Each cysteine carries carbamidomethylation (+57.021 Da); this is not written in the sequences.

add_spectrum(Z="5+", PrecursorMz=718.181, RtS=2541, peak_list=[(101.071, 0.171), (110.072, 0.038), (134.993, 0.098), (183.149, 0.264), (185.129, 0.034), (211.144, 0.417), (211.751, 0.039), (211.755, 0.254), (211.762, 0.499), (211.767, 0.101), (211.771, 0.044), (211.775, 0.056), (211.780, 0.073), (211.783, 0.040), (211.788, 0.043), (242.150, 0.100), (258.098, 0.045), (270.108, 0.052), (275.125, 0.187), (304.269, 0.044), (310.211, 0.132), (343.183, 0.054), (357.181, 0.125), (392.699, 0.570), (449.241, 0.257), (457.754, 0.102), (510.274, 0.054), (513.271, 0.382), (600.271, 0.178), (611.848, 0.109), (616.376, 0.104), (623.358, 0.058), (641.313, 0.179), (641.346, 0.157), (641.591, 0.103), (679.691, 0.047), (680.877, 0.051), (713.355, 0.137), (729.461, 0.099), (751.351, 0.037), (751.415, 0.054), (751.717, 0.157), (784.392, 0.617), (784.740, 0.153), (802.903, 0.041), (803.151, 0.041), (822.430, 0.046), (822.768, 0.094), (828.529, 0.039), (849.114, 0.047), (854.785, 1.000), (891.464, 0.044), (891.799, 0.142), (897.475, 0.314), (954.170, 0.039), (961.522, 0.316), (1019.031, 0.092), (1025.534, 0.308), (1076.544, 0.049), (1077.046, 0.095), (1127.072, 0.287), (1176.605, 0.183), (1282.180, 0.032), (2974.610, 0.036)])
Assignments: 101.071 is Imm-Q, 110.072 is Imm-H, 183.149 is internal PL-28, 185.129 is internal IA, 211.144 is internal PL, 242.150 is internal LQ, 275.125 is b2, 310.211 is internal PLV, 357.181 is b6(2+), 392.699 is b7(2+), 449.241 is b8(2+), 510.274 is internal PPMIA, 513.271 is b9(2+), 600.271 is b5, 611.848 is y10(2+), 616.376 is y5, 623.358 is internal PPMIAL, 641.313 is internal PLVTDD, 641.346 is y16(3+), 679.691 is y17(3+), 713.355 is b6, 729.461 is y6, 751.717 is y19(3+), 784.392 is b7, 784.740 is y20(3+), 822.430 is y21(3+), 822.768 is y21(3+) M+1, 828.529 is y7, 854.785 is y22(3+), 897.475 is b8, 961.522 is y16(2+), 1019.031 is y17(2+), 1025.534 is b9, 1076.544 is y18(2+), 1077.046 is y18(2+) M+1, 1127.072 is y19(2+), 1176.605 is y20(2+)
Candidate: HHPPMIALQPLVTDDPTQVHHHQEVILVQTR
Conf.: almost certain, 99%
PTMs: none | Elemental formula: C159H252N48O45S | Bonds covered: 16 of 30 | Protein: Transcriptional repressor protein YY1 (YY1, P25490) | Taxon: Homo sapiens | Stretches of unproven order: P3-M5, P16-H21, H22-E24, L27-R31

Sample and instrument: The sample derives from Homo sapiens. The sample: strain: U2OS; material: cells; extract: SUMO-modified peptides enriched; method: Q Exactive HF, fractionated; fraction: fraction 0. Fragmentation type: HCD.